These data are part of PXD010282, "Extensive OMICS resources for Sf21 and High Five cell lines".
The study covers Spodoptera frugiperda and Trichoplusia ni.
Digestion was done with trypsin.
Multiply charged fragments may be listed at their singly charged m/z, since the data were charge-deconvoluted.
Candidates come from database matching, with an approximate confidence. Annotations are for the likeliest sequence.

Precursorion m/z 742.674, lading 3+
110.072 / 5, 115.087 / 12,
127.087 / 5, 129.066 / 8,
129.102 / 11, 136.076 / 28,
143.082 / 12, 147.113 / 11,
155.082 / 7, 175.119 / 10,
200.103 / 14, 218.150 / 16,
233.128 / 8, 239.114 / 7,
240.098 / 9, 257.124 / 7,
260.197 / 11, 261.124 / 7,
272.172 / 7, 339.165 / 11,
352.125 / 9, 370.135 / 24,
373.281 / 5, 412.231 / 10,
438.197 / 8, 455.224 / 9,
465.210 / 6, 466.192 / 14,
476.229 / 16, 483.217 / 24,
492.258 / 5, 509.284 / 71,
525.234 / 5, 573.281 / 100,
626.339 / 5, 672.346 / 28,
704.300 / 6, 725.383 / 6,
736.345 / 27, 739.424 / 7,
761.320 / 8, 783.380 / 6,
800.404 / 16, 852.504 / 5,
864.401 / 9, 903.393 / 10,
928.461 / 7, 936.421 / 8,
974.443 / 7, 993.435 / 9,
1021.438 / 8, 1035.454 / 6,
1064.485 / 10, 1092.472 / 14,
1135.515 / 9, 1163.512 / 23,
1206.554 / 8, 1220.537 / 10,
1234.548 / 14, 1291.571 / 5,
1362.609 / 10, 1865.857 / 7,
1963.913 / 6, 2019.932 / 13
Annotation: a2 at 115.087, immonium Y at 136.076, b2 at 143.082, y1 at 175.119, b3 at 200.103, y4-CH4SO at 412.231, y4 at 476.229, y5-CH4SO at 509.284, y5 at 573.281, y6-CH4SO at 672.346, int(PGYDRD) at 704.300, y6 at 736.345, y7-CH4SO at 800.404, y7 at 864.401, b9 at 903.393, y8-CH4SO at 928.461, a11 at 1135.515, b11 at 1163.512, a12 at 1206.554, b12 at 1234.548, b13 at 1362.609, y16-CH4SO at 1865.857, y18-CH4SO at 2019.932
Top candidate: AAGPGYDRDPYAQQYPPM(+15.99)GR
Confidence: almost certain, 98%
Modifications: oxidation on M18 | Molecular formula: C97H140N28O31S | Monoisotopic mass: 2224.9960 Da | Backbone bonds with an ion: 10 of 19 | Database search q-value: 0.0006 | Species: Spodoptera frugiperda | Observed mass: 2225.000 Da | Residues the ladder does not order: P4-D9, P10-Y11, P17-G19